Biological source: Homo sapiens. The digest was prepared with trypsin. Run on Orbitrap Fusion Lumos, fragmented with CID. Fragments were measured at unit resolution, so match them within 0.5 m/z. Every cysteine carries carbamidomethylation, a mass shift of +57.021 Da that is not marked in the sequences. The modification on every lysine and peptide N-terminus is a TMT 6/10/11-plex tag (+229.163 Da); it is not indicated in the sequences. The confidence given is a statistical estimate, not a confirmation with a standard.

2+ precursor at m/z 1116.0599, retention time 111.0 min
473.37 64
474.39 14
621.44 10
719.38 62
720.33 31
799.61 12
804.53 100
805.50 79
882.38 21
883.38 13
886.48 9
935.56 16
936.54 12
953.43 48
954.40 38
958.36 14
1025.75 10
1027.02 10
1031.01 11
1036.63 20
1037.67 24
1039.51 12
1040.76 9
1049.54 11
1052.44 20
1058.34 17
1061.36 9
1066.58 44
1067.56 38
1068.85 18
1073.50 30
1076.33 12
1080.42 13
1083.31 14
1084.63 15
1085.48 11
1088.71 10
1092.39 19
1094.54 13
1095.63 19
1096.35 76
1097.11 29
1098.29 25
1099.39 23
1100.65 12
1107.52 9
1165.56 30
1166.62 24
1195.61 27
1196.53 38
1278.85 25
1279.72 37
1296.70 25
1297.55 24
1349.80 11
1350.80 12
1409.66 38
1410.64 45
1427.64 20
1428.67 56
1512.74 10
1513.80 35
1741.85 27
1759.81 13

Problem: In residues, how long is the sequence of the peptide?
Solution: A total of 15 residues.

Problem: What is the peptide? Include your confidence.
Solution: DVCDYAIETMPSFPK
Confidence: high, 99%

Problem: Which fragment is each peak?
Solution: 473.37 (y2 +PK), 804.53 (y5 +PSF), 935.56 (y6 +M), 1036.63 (y7 +T), 1165.56 (y8 +E), 1278.85 (y9 +I), 1349.80 (y10 +A), 1512.74 (y11 +Y), 719.38 (b4), 882.38 (b5 +Y), 953.43 (b6 +A), 1066.58 (b7 +I), 1195.61 (b8 +E), 1296.70 (b9 +T), 1427.64 (b10 +M), 1409.66 (b10-H2O), 474.39 (y2 iso1), 720.33 (b4 iso1), 883.38 (b5 iso1), 936.54 (y6 iso1), 1067.56 (b7 iso1), 1166.62 (y8 iso1), 1297.55 (b9 iso1)

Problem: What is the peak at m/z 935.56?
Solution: The identity of the m/z 935.56 peak is y6: the last 6 residues (MPSFPK), charge 1+.